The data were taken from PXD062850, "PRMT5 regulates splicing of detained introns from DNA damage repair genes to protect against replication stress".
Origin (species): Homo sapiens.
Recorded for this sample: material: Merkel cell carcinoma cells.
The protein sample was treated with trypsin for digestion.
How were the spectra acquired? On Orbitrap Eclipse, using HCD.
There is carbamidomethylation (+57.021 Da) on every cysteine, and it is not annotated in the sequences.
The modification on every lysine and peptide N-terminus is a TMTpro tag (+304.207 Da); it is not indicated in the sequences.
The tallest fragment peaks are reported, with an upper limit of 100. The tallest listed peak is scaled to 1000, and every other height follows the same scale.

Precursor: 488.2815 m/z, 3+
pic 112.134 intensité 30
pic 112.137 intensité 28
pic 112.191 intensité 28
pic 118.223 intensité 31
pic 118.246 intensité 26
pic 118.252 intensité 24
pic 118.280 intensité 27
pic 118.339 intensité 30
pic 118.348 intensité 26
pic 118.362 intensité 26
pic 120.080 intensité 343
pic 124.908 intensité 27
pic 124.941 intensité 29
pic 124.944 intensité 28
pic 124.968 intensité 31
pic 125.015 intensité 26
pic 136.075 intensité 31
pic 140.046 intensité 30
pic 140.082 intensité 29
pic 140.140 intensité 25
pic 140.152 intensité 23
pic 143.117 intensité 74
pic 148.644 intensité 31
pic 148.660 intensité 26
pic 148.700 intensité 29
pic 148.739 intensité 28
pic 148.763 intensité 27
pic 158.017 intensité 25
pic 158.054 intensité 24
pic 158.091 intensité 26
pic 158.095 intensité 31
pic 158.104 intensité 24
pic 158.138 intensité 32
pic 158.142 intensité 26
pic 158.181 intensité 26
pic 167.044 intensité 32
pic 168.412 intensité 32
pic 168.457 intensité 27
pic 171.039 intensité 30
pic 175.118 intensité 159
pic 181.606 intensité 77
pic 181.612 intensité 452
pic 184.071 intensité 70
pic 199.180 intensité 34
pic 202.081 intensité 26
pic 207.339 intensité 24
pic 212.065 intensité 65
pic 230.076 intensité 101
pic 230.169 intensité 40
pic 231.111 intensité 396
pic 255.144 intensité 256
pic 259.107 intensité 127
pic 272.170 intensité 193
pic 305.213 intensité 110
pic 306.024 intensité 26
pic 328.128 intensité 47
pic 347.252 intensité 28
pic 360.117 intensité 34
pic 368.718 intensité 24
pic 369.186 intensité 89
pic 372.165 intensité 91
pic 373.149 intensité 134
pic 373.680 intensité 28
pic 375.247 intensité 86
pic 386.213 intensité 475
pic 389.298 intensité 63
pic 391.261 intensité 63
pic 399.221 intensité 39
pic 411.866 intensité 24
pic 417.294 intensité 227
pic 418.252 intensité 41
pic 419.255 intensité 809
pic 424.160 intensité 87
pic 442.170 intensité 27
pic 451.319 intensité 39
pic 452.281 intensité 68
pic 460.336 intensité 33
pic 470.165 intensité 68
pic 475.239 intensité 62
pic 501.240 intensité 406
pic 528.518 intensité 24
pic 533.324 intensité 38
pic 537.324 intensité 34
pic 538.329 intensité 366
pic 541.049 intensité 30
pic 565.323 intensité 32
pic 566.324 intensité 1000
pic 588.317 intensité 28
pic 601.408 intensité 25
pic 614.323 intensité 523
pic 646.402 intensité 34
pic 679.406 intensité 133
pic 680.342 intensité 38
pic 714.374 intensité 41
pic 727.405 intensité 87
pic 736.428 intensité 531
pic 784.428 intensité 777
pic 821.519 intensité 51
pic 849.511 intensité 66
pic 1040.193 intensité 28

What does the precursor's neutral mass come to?
Taking the proton mass 1.00728 off the m/z and then multiplying by 3 gives 1461.823 Da.

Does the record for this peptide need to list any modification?
No, there is none to report.

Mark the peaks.
120.080  Imm-F
158.091  y1-NH3+
175.118  y1+
202.081  int(DN-CO)
230.076  int(DN)
255.144  y2-NH3+
272.170  y2+
305.213  cleaved tag
369.186  y3-NH3+
386.213  y3+
391.261  a1+
399.221  int(GLLD)
419.255  b1+
501.240  y4+
538.329  a2+
566.324  b2+
614.323  y5+
679.406  b3+
727.405  y6+
736.428  b4+
784.428  y7+
821.519  a5+
849.511  b5+

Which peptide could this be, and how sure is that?
NFLGLLDNPR (almost certain, 99%)

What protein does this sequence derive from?
Serine palmitoyltransferase 1 (SPTLC1, O15269), residues 107 to 116.

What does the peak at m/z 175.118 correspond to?
What appears at m/z 175.118 is y1+, namely the last residue (R), charge 1+.

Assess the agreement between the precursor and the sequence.
The m/z should be 488.2828 in theory, so the error is -2.6 ppm.

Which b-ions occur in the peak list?
b1, b2, b3, b4 and b5.